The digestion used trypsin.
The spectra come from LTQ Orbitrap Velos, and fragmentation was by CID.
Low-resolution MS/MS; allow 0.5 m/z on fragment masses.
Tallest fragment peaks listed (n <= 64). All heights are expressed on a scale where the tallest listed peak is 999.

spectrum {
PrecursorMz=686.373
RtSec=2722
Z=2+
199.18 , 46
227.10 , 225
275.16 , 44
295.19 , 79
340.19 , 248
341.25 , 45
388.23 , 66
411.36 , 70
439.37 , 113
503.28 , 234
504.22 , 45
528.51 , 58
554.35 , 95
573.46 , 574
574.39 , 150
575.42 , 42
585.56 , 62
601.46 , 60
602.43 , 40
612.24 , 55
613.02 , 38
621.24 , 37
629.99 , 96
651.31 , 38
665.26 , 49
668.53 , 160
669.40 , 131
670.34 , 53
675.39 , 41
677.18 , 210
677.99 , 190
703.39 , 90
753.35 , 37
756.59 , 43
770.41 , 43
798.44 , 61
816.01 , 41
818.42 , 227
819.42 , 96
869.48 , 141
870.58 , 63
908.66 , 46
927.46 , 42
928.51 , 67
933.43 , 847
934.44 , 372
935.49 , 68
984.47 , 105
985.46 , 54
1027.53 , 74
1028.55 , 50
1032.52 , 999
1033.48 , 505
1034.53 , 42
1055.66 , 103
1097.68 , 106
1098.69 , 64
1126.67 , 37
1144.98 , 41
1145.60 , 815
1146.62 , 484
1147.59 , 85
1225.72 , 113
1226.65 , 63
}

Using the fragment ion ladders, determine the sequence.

Precursor neutral mass is 1370.731 Da (m/z 686.373, charge state 2+).

y series | from C-terminus | start H2O + H+ (19.018):
y2 275.16: +256.14 = a mass that would fit K/Q + K/Q
y3 388.23: +113.07 = L/I
y4 503.28: +115.05 = D
y6 703.39: +200.11 = perhaps A + E, or C + P, or L/I + S, or T + V (order unknown)
y7 818.42: +115.03 = D
y8 933.43: +115.01 = D
y9 1032.52: +99.09 = V
y10 1145.60: +113.08 = L/I
The last y ion falls 226.14 short of MH+, which corresponds to perhaps E + P, or L/I + L/I (order unknown)

b fragments, read from the N-terminus, starting with one proton (1.007):
b2 227.10: +226.09 = perhaps E + P, or L/I + L/I (order unknown)
b3 340.19: +113.09 = L/I
b4 439.37: +99.18 = V
b5 554.35: +114.98 = D
b6 669.40: +115.05 = D
b7 798.44: +129.04 = E
b8 869.48: +71.04 = A
b9 984.47: +114.99 = D
b10 1097.68: +113.21 = L/I
b11 1225.72: +128.04 = K/Q
From the final b ion to the full peptide (MH+, water subtracted): 128.01 = K/Q

What the steps support is {226.09}LVDDEADL(K/Q)(K/Q); they leave the rest open. Leu and Ile weigh the same, so both are written L.

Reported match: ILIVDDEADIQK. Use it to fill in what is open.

226.09 = IL (calculated 226.168)
The whole peptide comes to 1370.729 Da, against 1370.731 measured.

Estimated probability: 0.99
Interpreted peaks:
a(2): 199.18
b(2): 227.10
y(2): 275.16
b(3): 340.19
y(3): 388.23
a(4): 411.36
b(4): 439.37
y(4): 503.28
y(4)+i: 504.22
b(5): 554.35
y(10)^2: 573.46
y(11)^2: 629.99
b(6)-H2O: 651.31
b(6): 669.40
b(6)+i: 670.34
p-H2O^2: 677.18
y(6): 703.39
a(7): 770.41
b(7): 798.44
y(7): 818.42
y(7)+i: 819.42
b(8): 869.48
b(8)+i: 870.58
y(8): 933.43
y(8)+i: 934.44
b(9): 984.47
b(9)+i: 985.46
y(9): 1032.52
y(9)+i: 1033.48
b(10): 1097.68
b(10)+i: 1098.69
y(10): 1145.60
y(10)+i: 1146.62
b(11): 1225.72
b(11)+i: 1226.65